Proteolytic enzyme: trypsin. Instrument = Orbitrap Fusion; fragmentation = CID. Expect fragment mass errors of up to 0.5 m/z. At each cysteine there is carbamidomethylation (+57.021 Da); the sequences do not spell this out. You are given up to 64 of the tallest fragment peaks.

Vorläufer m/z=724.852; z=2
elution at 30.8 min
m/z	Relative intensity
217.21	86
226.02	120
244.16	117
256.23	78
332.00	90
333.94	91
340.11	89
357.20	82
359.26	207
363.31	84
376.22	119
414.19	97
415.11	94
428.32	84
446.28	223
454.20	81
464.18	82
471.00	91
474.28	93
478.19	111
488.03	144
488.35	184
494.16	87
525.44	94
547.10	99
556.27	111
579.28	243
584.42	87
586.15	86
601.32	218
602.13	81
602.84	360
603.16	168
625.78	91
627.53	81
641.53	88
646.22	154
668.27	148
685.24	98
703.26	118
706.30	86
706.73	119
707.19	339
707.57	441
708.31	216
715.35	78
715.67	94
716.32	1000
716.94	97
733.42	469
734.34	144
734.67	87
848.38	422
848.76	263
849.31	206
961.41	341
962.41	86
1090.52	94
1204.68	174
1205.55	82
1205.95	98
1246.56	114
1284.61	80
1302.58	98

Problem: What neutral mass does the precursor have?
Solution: Evaluating 2 × (m/z − 1.00728) gives 1447.689 Da.

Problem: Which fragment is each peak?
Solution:
446.28	y4
733.42	y7
848.38	y8
961.41	y9
1090.52	y10
1204.68	y11
602.84	y11^2
359.26	b3
488.35	b4
601.32	b5
1302.58	b12
428.32	y4-H2O
715.35	y7-H2O
584.42	b5-NH3
1284.61	b12-H2O
217.21	a2
602.13	b5+i
734.34	y7+i
962.41	y9+i
1205.55	y11+i

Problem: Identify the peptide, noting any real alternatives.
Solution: LMNEIDGTENKGK (confidence 99%)